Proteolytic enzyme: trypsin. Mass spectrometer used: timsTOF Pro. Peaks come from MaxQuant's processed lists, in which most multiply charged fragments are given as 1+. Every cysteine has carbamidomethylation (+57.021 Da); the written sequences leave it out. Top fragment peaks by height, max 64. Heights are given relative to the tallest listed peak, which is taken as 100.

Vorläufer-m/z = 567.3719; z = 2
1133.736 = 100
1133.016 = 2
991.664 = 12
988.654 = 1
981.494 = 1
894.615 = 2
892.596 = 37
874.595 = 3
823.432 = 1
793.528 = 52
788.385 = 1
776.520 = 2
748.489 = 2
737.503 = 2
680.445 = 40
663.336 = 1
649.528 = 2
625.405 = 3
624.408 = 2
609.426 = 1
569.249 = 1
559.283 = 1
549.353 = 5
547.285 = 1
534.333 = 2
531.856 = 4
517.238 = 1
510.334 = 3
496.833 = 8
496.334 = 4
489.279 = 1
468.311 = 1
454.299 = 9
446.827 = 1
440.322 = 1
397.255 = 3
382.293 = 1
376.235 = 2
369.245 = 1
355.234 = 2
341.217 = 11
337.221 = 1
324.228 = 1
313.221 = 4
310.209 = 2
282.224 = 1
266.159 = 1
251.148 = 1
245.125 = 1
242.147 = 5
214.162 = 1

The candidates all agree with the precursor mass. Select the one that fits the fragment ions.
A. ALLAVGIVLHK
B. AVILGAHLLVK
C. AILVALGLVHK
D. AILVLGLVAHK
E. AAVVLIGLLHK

Candidate E. b and y ions with a match: 6 for A, 3 for B, 3 for C, 1 for D and 13 for E.

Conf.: 0.99
Annotation: 397.255 y3 | 510.334 y4 | 680.445 y6 | 793.528 y7 | 892.596 y8 | 991.664 y9 | 496.334 y9++ | 531.856 y10++ | 242.147 b3 | 341.217 b4 | 454.299 b5 | 624.408 b7 | 737.503 b8 | 266.159 y2-H2O | 313.221 a4 | 1133.736 precursor | 251.148 int LH